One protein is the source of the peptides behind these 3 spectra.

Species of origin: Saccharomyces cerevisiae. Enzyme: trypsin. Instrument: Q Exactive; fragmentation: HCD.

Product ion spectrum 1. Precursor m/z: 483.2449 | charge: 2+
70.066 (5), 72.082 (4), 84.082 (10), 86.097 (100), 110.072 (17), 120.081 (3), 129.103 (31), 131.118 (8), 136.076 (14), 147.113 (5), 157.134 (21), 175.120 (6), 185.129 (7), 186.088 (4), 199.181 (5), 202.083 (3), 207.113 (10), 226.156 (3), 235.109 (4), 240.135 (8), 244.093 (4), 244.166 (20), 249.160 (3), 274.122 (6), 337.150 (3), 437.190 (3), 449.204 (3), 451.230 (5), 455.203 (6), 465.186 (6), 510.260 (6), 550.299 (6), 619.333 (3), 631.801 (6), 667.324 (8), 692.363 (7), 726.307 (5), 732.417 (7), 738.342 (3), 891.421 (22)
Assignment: LC[Carbamidomethyl]YGLDPK
Estimated confidence: 98%
Runners-up: none
Fragment matches: Imm-P at 70.066, Imm-K-NH3 at 84.082, Imm-L/I at 86.097, y1-H2O at 129.103, Imm-Y at 136.076, y1 at 147.113, y2-H2O at 226.156, y2 at 244.166, b2 at 274.122, b3 at 437.190, int. YGLD at 449.204, y6 at 692.363

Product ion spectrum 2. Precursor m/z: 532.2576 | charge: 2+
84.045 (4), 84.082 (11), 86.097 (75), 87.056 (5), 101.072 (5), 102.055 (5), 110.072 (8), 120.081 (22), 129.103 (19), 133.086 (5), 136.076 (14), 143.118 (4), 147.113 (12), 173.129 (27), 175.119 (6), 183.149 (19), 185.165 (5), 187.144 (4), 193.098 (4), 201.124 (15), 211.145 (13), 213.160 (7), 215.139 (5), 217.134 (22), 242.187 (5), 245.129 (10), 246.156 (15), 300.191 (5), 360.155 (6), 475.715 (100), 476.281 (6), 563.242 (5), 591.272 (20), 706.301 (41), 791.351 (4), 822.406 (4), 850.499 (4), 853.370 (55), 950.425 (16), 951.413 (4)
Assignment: LPFDSEEAR
Estimated confidence: 99%
Runners-up: none
Fragment matches: Imm-E-H2O at 84.045, Imm-L/I at 86.097, Imm-E at 102.055, Imm-F at 120.081, y1 at 175.119, a2 at 183.149, b2 at 211.145, int. PF-CO at 217.134, int. PF at 245.129, y2 at 246.156, int. PFD at 360.155, y8++ at 475.715, y5 at 591.272, y6 at 706.301, y7 at 853.370, y8 at 950.425

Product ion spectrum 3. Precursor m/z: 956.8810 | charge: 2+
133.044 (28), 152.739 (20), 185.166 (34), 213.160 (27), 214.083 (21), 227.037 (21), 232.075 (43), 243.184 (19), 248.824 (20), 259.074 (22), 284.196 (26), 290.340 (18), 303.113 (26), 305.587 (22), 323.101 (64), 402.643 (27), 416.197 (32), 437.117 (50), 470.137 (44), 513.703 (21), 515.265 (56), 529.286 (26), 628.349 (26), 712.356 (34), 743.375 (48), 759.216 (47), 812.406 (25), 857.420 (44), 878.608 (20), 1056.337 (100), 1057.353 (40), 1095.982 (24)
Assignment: VIAC[Carbamidomethyl]AIDNPEAC[Carbamidomethyl]EM[Oxidation]C[Carbamidomethyl]SG
Estimated confidence: 99%
Runners-up: none
Fragment matches: Imm-C(cam) at 133.044, a2 at 185.166, b2 at 213.160, int. AC[Carbamidomethyl] at 232.075, b3 at 284.196, int. AC[Carbamidomethyl]A at 303.113, y3 at 323.101, int. IAC[Carbamidomethyl]A at 416.197, int. C[Carbamidomethyl]EM[Oxidation] at 437.117, y4 at 470.137, b5 at 515.265, b6 at 628.349, b7 at 743.375, y6 at 759.216, b8 at 857.420, y9 at 1056.337

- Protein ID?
  Ribonucleoside-diphosphate reductase large chain 1 (RNR1, P21524).

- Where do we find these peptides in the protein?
  LCYGLDPK (25-32), LPFDSEEAR (521-529), VIACAIDNPEACEMCSG (872-888).

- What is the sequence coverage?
  They cover 4% of the protein, 34 of its 888 residues.